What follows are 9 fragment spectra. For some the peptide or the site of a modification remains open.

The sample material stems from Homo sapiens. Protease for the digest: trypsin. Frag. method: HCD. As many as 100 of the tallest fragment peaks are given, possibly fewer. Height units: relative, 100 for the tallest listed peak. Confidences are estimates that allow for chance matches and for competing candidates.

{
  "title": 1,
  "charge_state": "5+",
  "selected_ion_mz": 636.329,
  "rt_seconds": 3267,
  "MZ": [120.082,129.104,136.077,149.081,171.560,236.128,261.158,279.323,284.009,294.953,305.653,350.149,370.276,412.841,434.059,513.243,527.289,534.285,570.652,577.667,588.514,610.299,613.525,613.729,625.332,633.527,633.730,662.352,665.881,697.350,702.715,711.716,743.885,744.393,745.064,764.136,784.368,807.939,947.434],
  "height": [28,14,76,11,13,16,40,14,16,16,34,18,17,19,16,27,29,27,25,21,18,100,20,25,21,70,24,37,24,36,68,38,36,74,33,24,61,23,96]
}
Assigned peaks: 261.158 -> y2; 513.243 -> y4; 610.299 -> y5; 305.653 -> y5^2+; 784.368 -> y7; 947.434 -> y8; 743.885 -> b12^2+; 807.939 -> b13^2+; 662.352 -> b16^3+; 744.393 -> b18^3+; 129.104 -> y1-H2O; 350.149 -> internal-PHD; 120.082 -> imm F; 136.077 -> imm Y
First choice: DTRGIFRVHQFEKIEQFVYSSPHDNK [0.90]

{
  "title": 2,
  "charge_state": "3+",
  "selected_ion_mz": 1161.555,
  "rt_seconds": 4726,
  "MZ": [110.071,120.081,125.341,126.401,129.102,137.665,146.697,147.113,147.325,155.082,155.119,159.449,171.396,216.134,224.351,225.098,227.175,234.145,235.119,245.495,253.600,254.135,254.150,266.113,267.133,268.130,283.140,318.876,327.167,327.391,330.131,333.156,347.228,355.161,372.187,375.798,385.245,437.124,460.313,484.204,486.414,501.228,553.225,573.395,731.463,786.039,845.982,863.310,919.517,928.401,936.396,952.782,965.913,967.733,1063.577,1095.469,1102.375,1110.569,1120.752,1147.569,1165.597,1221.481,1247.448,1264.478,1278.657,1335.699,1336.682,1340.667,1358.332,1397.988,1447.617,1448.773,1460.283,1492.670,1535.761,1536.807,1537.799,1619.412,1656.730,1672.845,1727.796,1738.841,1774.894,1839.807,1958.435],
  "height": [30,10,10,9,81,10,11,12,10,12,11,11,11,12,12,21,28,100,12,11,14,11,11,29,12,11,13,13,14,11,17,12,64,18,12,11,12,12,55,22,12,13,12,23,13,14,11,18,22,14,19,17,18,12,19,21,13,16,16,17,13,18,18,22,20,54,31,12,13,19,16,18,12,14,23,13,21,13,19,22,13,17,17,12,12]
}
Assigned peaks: 147.113 -> y1; 234.145 -> y2; 347.228 -> y3; 460.313 -> y4; 573.395 -> y5; 731.463 -> y7; 919.517 -> y9; 1063.577 -> y11; 1278.657 -> y14; 1335.699 -> y15; 1448.773 -> y16; 1672.845 -> y18; 372.187 -> b3; 501.228 -> b4; 863.310 -> b7; 1264.478 -> b10; 129.102 -> y1-H2O; 216.134 -> y2-H2O; 1165.597 -> y24-NH3^2+; 283.140 -> b2-H2O; 355.161 -> b3-NH3; 484.204 -> b4-NH3; 1247.448 -> b10-NH3; 965.913 -> b16-NH3^2+; 225.098 -> internal-HS; 227.175 -> internal-LL; 333.156 -> internal-QGF; 385.245 -> internal-GTLL; 110.071 -> imm H; 120.081 -> imm F
First choice: (carb)-KEAESC(cam)DC(cam)LQGFQLTHSLGGGTGSGMGTLLISK [0.50] / (carb)-KEAESC(cam)DC(cam)LQGFQLTHSLGGGTGSGMGTLLLSK [0.50]
I/L variants: identical fragment masses.

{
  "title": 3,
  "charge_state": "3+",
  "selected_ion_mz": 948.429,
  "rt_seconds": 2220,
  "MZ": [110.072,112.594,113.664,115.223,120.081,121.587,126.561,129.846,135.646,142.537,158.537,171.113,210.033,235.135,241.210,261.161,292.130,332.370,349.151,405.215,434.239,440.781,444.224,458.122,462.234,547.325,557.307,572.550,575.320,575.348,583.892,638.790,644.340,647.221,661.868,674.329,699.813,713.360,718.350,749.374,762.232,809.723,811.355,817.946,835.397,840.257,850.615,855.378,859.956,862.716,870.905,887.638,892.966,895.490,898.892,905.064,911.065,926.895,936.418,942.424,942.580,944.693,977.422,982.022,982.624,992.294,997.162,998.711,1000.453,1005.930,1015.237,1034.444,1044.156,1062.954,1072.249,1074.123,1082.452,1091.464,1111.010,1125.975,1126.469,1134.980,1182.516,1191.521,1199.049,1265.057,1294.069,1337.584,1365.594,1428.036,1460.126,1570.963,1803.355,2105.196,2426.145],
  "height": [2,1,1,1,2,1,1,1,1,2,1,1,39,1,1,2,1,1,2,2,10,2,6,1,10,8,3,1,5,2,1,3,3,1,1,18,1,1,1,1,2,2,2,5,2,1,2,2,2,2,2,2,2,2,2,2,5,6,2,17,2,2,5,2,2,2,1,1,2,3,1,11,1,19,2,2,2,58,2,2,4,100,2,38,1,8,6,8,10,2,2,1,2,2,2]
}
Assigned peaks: 638.790 -> y17^2+; 811.355 -> y22^2+; 926.895 -> y25^2+; 977.422 -> y26^2+; 1005.930 -> y27^2+; 1034.444 -> y28^2+; 1062.954 -> y29^2+; 1091.464 -> y30^2+; 1134.980 -> y31^2+; 1191.521 -> y32^2+; 1265.057 -> y33^2+; 862.716 -> y34^3+; 1365.594 -> y36^2+; 171.113 -> b2; 462.234 -> b5; 575.320 -> b6; 1082.452 -> y30-H2O^2+; 1125.975 -> y31-H2O^2+; 1126.469 -> y31-NH3^2+; 1182.516 -> y32-H2O^2+; 444.224 -> b5-H2O; 557.307 -> b6-H2O; 644.340 -> b7-H2O; 434.239 -> a5; 547.325 -> a6; 942.424 -> precursor-H2O^3+; 261.161 -> internal-FL; 292.130 -> internal-SGF; 349.151 -> internal-GSGF; 405.215 -> internal-SGFL; 120.081 -> imm F
First choice: IGSGFLSGGGGTGSSGGSGSGGGGSGGGGGGGSSGRR [0.90]

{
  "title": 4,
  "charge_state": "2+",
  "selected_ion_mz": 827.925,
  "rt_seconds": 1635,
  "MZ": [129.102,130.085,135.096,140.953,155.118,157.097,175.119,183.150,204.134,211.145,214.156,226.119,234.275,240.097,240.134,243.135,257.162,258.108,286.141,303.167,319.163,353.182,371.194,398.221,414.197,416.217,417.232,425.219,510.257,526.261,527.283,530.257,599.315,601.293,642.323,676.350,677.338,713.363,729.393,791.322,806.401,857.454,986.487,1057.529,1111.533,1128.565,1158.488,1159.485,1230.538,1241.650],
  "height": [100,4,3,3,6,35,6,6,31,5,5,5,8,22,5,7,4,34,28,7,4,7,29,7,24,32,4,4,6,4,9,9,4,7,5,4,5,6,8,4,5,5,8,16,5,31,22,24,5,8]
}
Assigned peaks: 204.134 -> y2; 319.163 -> y3; 416.217 -> y4; 530.257 -> y5; 601.293 -> y6; 729.393 -> y7; 857.454 -> y8; 986.487 -> y9; 1057.529 -> y10; 1128.565 -> y11; 1241.650 -> y12; 157.097 -> b1; 286.141 -> b2; 414.197 -> b3; 527.283 -> b4; 130.085 -> y1-NH3; 1111.533 -> y11-NH3; 676.350 -> y13-H2O^2+; 510.257 -> b4-NH3; 129.102 -> a1; 240.097 -> internal-EQ-H2O; 257.162 -> internal-QK; 258.108 -> internal-EQ; 353.182 -> internal-EQI-H2O; 371.194 -> internal-EQI
First choice: (carb)-LEQIAAEQKANPDGK [0.99]

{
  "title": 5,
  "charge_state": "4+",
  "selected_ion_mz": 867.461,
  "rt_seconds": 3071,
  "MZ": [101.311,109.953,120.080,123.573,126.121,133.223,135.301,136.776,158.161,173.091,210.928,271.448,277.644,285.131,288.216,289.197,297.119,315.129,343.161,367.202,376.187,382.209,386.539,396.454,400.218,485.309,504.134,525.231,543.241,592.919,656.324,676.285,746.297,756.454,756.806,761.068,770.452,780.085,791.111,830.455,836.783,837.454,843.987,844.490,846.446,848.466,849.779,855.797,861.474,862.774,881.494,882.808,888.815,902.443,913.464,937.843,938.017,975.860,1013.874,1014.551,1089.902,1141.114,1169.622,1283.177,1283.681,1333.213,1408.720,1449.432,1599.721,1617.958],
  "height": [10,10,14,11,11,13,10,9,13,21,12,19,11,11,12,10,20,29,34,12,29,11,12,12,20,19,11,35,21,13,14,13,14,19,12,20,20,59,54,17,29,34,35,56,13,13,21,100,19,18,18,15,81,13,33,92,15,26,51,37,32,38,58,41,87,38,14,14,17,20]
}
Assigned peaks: 881.494 -> y16^2+; 938.017 -> y17^2+; 1141.114 -> y21^2+; 761.068 -> y21^3+; 1169.622 -> y22^2+; 780.085 -> y22^3+; 836.783 -> y24^3+; 1283.177 -> y25^2+; 855.797 -> y25^3+; 888.815 -> y26^3+; 937.843 -> y27^3+; 1013.874 -> y29^3+; 315.129 -> b4; 543.241 -> b6; 656.324 -> b7; 1283.681 -> b14; 837.454 -> y15-NH3^2+; 297.119 -> b4-H2O; 525.231 -> b6-H2O; 173.091 -> a2; 343.161 -> internal-GGID; 376.187 -> internal-DLF; 120.080 -> imm F
First choice: EAGGIDLFVGGIGPDGHIAFNEPGSSLVSRTRLK [0.90]

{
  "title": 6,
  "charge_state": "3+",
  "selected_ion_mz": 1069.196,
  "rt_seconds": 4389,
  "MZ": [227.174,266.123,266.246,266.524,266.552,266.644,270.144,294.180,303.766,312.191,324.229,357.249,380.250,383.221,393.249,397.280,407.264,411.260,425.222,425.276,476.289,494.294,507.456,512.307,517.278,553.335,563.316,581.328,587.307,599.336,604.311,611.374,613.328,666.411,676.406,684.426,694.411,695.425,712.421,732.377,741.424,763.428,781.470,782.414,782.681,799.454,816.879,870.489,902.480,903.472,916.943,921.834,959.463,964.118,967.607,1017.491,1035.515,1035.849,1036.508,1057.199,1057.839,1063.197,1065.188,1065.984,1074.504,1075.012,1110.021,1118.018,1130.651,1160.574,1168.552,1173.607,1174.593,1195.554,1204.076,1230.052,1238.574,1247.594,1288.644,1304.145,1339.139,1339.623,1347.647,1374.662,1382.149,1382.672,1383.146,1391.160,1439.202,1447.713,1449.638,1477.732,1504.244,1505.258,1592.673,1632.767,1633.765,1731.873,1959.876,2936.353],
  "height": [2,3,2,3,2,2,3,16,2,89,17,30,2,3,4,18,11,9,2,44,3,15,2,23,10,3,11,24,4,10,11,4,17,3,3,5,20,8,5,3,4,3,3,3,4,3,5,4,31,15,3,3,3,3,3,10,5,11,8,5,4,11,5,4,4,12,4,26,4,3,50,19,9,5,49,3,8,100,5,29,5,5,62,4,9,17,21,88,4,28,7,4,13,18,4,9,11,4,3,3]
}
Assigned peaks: 357.249 -> y3; 517.278 -> y4; 604.311 -> y5; 732.377 -> y6; 902.480 -> y8; 1017.491 -> y9; 1173.607 -> y10; 587.307 -> y10^2+; 1288.644 -> y11; 1632.767 -> y14; 816.879 -> y14^2+; 1731.873 -> y15; 916.943 -> y16^2+; 1074.504 -> y19^2+; 1118.018 -> y20^2+; 1168.552 -> y21^2+; 1204.076 -> y22^2+; 1247.594 -> y23^2+; 1304.145 -> y24^2+; 1347.647 -> y25^2+; 1391.160 -> y26^2+; 1447.713 -> y27^2+; 1504.244 -> y28^2+; 1035.515 -> y29^3+; 312.191 -> b3; 425.276 -> b4; 512.307 -> b5; 599.336 -> b6; 712.421 -> b7; 799.454 -> b8; 870.489 -> b9; 1065.984 -> y19-NH3^2+; 1195.554 -> y22-NH3^2+; 1238.574 -> y23-H2O^2+; 1339.139 -> y25-NH3^2+; 1382.149 -> y26-H2O^2+; 1382.672 -> y26-NH3^2+; 1439.202 -> y27-NH3^2+; 294.180 -> b3-H2O; 407.264 -> b4-H2O; 494.294 -> b5-H2O; 581.328 -> b6-H2O; 694.411 -> b7-H2O; 397.280 -> a4; 684.426 -> a7; 1063.197 -> precursor-H2O^3+; 227.174 -> internal-LL; 324.229 -> internal-PLL; 411.260 -> internal-PLLS; 611.374 -> internal-PLLSSL; 1035.849 -> y29^3+ iso1; 1633.765 -> y14 iso1
First choice: TPLLSSLSATSNNSTVAC(cam)IDRN(deam)GLQSC(cam)PIK [0.99]

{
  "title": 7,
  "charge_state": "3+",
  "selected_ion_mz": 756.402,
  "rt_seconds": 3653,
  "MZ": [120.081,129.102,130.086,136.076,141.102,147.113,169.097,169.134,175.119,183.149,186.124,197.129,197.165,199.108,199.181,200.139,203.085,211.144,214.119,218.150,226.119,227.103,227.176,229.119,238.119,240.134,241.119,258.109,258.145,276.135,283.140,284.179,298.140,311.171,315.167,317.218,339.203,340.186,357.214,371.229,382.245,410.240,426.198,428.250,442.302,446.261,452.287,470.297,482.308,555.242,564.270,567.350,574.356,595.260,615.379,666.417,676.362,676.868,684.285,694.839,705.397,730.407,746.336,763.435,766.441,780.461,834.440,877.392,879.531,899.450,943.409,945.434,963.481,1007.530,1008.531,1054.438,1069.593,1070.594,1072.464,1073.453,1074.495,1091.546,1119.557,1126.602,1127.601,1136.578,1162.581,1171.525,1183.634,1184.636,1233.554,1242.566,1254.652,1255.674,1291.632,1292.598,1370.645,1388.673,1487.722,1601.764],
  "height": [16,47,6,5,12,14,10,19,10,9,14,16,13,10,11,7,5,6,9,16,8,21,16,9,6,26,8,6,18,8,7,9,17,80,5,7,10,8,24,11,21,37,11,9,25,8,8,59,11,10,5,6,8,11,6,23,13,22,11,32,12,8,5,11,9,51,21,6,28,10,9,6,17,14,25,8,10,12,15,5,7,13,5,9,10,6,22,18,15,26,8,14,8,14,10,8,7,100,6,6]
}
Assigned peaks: 147.113 -> y1; 218.150 -> y2; 317.218 -> y3; 446.261 -> y4; 574.356 -> y5; 705.397 -> y6; 834.440 -> y7; 963.481 -> y8; 1091.546 -> y9; 1162.581 -> y10; 1388.673 -> y12; 694.839 -> y12^2+; 899.450 -> y16^2+; 258.145 -> b2; 357.214 -> b3; 470.297 -> b4; 567.350 -> b5; 284.179 -> b5^2+; 666.417 -> b6; 780.461 -> b7; 879.531 -> b8; 129.102 -> y1-H2O; 130.086 -> y1-NH3; 200.139 -> y2-H2O; 428.250 -> y4-H2O; 240.134 -> b2-H2O; 241.119 -> b2-NH3; 339.203 -> b3-H2O; 340.186 -> b3-NH3; 452.287 -> b4-H2O; 763.435 -> b7-NH3; 442.302 -> a4; 169.134 -> internal-PV-CO; 183.149 -> internal-IP-CO; 186.124 -> internal-VN-CO; 197.129 -> internal-PV; 199.108 -> internal-PE-CO; 211.144 -> internal-IP; 214.119 -> internal-VN; 227.103 -> internal-PE; 229.119 -> internal-EV; 258.109 -> internal-QE; 298.140 -> internal-PEA; 311.171 -> internal-PVN; 410.240 -> internal-PVNV; 426.198 -> internal-PEAQ; 555.242 -> internal-PEAQE; 684.285 -> internal-PEAQEE
First choice: KEVIPVNVPEAQEEMKEVAK [0.99]

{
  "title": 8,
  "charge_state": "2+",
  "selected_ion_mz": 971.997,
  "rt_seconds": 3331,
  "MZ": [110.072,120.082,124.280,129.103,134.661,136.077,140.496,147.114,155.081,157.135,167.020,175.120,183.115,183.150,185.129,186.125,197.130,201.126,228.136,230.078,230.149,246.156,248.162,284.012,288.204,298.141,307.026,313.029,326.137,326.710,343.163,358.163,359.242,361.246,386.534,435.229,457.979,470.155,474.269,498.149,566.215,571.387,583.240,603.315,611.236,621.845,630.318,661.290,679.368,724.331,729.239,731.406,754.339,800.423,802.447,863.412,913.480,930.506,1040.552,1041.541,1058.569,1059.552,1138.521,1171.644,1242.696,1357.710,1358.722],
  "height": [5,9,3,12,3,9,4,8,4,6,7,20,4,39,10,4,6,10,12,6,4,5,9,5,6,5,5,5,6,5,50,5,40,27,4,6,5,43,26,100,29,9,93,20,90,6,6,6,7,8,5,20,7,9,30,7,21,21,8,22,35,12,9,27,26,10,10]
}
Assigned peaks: 175.120 -> y1; 246.156 -> y2; 359.242 -> y3; 474.269 -> y4; 603.315 -> y5; 731.406 -> y6; 802.447 -> y7; 930.506 -> y8; 1058.569 -> y9; 1171.644 -> y10; 1242.696 -> y11; 621.845 -> y11^2+; 1357.710 -> y12; 679.368 -> y12^2+; 800.423 -> y14^2+; 228.136 -> b2; 343.163 -> b3; 913.480 -> y8-NH3; 1040.552 -> y9-H2O; 1041.541 -> y9-NH3; 326.137 -> b3-NH3; 754.339 -> b7-NH3; 358.163 -> internal-DLE; 1358.722 -> y12 iso1
First choice: LNDLEDALQQAKEDLAR at M+1 [0.90]

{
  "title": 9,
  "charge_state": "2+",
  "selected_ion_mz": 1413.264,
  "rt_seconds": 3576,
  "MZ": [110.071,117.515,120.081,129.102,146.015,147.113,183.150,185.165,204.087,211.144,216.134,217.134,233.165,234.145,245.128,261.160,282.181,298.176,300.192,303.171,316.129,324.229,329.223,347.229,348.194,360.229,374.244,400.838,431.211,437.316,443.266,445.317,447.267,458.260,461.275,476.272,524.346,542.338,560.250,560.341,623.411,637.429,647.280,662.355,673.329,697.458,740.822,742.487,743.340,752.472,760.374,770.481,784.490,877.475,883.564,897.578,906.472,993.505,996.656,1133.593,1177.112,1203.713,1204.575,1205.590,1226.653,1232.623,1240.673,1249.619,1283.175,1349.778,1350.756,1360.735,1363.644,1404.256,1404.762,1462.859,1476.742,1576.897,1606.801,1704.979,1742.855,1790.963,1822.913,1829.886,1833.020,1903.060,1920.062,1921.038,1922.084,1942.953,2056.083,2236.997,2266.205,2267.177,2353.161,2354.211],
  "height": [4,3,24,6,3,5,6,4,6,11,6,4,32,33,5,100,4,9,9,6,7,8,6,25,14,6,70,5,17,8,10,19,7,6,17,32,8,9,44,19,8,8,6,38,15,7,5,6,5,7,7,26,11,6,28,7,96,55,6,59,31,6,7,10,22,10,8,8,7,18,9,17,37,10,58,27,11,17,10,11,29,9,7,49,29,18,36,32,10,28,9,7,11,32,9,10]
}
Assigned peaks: 147.113 -> y1; 234.145 -> y2; 347.229 -> y3; 476.272 -> y4; 662.355 -> y5; 906.472 -> y7; 993.505 -> y8; 1249.619 -> y10; 1363.644 -> y11; 1476.742 -> y12; 1742.855 -> y14; 1829.886 -> y15; 1942.953 -> y16; 2056.083 -> y17; 2266.205 -> y19; 1133.593 -> y19^2+; 1177.112 -> y20^2+; 1226.653 -> y21^2+; 1283.175 -> y22^2+; 261.160 -> b2; 374.244 -> b3; 560.341 -> b5; 770.481 -> b7; 883.564 -> b8; 996.656 -> b9; 1349.778 -> b12; 1462.859 -> b13; 1576.897 -> b14; 1704.979 -> b15; 1833.020 -> b16; 1920.062 -> b17; 129.102 -> y1-H2O; 216.134 -> y2-H2O; 329.223 -> y3-H2O; 458.260 -> y4-H2O; 542.338 -> b5-H2O; 752.472 -> b7-H2O; 1903.060 -> b17-NH3; 233.165 -> a2; 742.487 -> a7; 1404.256 -> precursor-H2O^2+; 1404.762 -> precursor-NH3^2+; 183.150 -> internal-PL-CO; 211.144 -> internal-PL; 217.134 -> internal-PF-CO; 245.128 -> internal-PF; 282.181 -> internal-LVS-H2O; 298.176 -> internal-SPL; 300.192 -> internal-LVS; 316.129 -> internal-WE; 324.229 -> internal-PLI; 360.229 -> internal-FLV; 431.211 -> internal-PFW; 524.346 -> internal-PLIIS; 560.250 -> internal-PFWE; 110.071 -> imm H; 120.081 -> imm F
First choice: LFLVSPLIISHEINQQSPFWEISK [0.99]